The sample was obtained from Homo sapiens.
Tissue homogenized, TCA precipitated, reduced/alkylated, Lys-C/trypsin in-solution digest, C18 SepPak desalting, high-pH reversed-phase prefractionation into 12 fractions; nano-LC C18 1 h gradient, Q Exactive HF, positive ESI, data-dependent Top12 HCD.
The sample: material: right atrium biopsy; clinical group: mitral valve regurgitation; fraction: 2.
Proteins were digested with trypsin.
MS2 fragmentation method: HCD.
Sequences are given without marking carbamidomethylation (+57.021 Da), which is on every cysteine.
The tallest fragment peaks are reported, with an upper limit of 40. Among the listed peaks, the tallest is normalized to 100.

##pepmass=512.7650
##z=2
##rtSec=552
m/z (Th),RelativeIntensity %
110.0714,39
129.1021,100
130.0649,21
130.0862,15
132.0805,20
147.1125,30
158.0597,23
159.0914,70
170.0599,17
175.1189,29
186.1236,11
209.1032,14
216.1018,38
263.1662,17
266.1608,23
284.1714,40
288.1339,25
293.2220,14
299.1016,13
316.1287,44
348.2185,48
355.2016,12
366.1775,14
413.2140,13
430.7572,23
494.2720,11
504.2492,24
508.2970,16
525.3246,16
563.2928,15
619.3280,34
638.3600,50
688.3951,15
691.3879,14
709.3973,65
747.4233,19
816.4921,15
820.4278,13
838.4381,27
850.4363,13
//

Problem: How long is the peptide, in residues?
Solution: A total of 8 residues.

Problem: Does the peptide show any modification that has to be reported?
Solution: No modification to report.

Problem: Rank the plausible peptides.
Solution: WEAPKEHK
Match probability: 0.99

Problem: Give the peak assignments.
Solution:
* 129.1021 = y1-H2O
* 159.0914 = imm W
* 709.3973 = y6
* 638.3600 = y5
* 316.1287 = b2
* 284.1714 = y2
* 110.0714 = imm H
* 147.1125 = y1
* 838.4381 = y7
* 288.1339 = a2
* 504.2492 = p-NH3++
* 266.1608 = y2-H2O
* 130.0862 = y1-NH3
* 691.3879 = y6-H2O
* 413.2140 = y3
* 820.4278 = y7-H2O
* 355.2016 = y6++

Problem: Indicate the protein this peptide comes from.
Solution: Coagulation factor XII (F12, P00748), residues 23 to 30.

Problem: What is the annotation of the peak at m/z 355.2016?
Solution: m/z 355.2016 is y6++: the last 6 residues (APKEHK), charge 2+.